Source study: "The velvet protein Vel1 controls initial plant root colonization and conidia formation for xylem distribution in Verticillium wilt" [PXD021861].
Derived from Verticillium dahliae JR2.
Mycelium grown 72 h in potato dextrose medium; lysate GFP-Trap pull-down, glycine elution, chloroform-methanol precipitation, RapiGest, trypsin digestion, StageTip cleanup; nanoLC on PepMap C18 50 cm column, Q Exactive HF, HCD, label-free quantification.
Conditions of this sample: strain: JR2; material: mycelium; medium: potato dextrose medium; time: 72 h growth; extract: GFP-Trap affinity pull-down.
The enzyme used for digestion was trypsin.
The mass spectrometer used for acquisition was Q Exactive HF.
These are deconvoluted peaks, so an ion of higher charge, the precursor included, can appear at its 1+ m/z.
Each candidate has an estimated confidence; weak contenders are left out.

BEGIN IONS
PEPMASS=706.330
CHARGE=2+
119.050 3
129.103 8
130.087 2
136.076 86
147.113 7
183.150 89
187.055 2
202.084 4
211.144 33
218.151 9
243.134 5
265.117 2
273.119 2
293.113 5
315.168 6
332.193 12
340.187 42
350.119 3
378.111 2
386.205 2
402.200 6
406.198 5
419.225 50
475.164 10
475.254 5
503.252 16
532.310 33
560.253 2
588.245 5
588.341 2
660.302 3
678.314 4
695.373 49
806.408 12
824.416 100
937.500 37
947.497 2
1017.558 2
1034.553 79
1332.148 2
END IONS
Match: C(+39.99)AYPIEYISNAK (likely)
Identified fragments:
y7+: 824.42
int. PI-CO: 183.15
immonium Y: 136.08
y9+: 1034.55
y4+: 419.23
y6+: 695.37
int. PIE: 340.19
y8+: 937.50
int. PI: 211.14
y5+: 532.31
int. YPIE: 503.25
y3+: 332.19
y7-H2O+: 806.41
b4+: 475.16
y2+: 218.15
y1-H2O+: 129.10
y1+: 147.11
y4-NH3+: 402.20
y3-NH3+: 315.17
b5+: 588.25
int. IE: 243.13
int. IEY: 406.20
int. EY: 293.11
int. SN: 202.08
a3+: 350.12
a5+: 560.25
b3+: 378.11
int. EY-CO: 265.12
int. SNA: 273.12
y1-NH3+: 130.09
a2+: 187.06
int. ISNA: 386.21